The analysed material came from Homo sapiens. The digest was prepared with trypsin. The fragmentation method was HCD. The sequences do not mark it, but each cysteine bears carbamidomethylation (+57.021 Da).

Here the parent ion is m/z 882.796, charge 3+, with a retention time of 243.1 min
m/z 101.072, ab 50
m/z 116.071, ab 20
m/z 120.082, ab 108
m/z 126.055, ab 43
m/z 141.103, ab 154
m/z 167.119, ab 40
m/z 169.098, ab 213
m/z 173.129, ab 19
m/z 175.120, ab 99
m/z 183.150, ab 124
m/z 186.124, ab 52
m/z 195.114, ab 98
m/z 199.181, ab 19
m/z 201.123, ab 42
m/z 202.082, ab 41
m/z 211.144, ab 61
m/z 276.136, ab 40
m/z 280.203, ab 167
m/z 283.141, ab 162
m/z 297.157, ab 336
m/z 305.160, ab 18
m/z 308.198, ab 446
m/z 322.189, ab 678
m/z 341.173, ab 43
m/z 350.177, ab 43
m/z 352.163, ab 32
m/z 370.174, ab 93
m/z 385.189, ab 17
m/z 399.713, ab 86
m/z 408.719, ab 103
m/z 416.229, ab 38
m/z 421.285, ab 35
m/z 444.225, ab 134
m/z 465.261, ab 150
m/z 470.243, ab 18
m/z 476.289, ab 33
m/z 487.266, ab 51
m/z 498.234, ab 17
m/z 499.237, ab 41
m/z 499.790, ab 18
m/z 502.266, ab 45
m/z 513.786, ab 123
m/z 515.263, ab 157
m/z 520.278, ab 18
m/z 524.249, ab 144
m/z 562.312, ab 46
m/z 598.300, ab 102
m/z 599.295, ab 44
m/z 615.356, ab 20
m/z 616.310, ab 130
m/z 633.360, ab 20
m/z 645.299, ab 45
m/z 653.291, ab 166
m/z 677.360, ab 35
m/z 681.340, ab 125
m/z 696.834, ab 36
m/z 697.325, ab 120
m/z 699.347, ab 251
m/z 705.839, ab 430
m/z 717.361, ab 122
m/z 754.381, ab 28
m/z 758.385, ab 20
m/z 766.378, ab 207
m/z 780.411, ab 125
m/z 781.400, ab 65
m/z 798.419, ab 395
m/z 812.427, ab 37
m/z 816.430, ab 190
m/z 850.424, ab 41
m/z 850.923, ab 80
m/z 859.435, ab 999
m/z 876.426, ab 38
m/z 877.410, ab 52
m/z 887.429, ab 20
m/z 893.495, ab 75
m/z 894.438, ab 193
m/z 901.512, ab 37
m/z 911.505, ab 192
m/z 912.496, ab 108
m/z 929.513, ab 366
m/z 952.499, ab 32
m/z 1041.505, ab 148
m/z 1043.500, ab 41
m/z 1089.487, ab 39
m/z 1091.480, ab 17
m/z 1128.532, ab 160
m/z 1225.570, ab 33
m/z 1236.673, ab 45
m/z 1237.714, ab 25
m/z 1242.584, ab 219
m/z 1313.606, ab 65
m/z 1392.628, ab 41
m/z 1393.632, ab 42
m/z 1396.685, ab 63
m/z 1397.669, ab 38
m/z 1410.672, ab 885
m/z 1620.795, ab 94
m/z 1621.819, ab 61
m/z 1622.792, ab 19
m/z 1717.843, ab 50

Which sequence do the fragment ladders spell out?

A neutral mass of 2645.366 Da follows from the precursor at m/z 882.796 with charge 3+.

y-ion series, C-terminus onward, starting at 19.018 (water plus a proton):
y1 175.120: +156.102 = R
y2 322.189: +147.069 = F
y4 524.249: +202.060 = maybe A + M, or D + S; order not shown
y5 653.291: +129.042 = E
y6 766.378: +113.087 = L/I
y7 894.438: +128.060 = Q
y8 1041.505: +147.067 = F
y9 1128.532: +87.027 = S
y10 1242.584: +114.052 = N
y11 1313.606: +71.022 = A
y12 1410.672: +97.066 = P
y14 1620.795: +210.123 = maybe L/I + P; order not shown
Beyond the last y ion, up to the whole peptide (MH+): 1025.58 = a gap, not read here

b ladder (N-terminus first), start = proton (1.007):
b2 169.098: +168.091 = maybe A + P; order not shown
b3 297.157: +128.059 = Q
b4 444.225: +147.068 = F
b5 515.263: +71.038 = A
b6 616.310: +101.047 = T
b7 717.361: +101.051 = T
b8 816.430: +99.069 = V
b9 929.513: +113.083 = L/I

Joining the ladders at b 929.513 and y 1620.795: 97.07 = P

These singly charged ions give only part of the sequence: [gap 168.091]QFATTVLP[gap 210.123]PANSFQLE[gap 202.060]FR. Read L as L or I.

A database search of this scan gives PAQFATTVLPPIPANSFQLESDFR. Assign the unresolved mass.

168.091 = PA (calculated 168.090)
210.123 = PI (calculated 210.137)
202.060 = SD (calculated 202.059)
The peptide's calculated mass is 2645.349 Da.

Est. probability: 0.99
Assignments: 101.07: immonium Q, 120.08: immonium F, 141.10: a2, 167.12: PP-CO internal, 169.10: b2, 173.13: TV-CO internal, 175.12: y1, 183.15: LP-CO internal, 195.11: PP internal, 201.12: TV internal, 202.08: NS internal, 211.14: LP internal, 276.14: QF internal, 283.14: PAN internal, 297.16: b3, 305.16: y2-NH3, 308.20: LPP internal, 322.19: y2, 370.17: PANS internal, 416.23: a4, 421.29: LPPI internal, 444.23: b4, 476.29: PPIPA internal, 487.27: a5, 498.23: b5-NH3, 515.26: b5, 524.25: y4, 598.30: b6-H2O, 616.31: b6, 645.30: PANSFQ internal, 653.29: y5, 696.83: y12-H2O++, 697.33: y12-NH3++, 699.35: b7-H2O, 705.84: y12++, 717.36: b7, 766.38: y6, 798.42: b8-H2O, 816.43: b8, 850.42: y15-H2O++, 850.92: y15-NH3++, 859.44: y15++, 876.43: y7-H2O, 877.41: y7-NH3, 894.44: y7, 901.51: a9, 911.51: b9-H2O, 929.51: b9, 1041.51: y8, 1128.53: y9, 1242.58: y10, 1313.61: y11, 1393.63: y12-NH3, 1410.67: y12, 1620.80: y14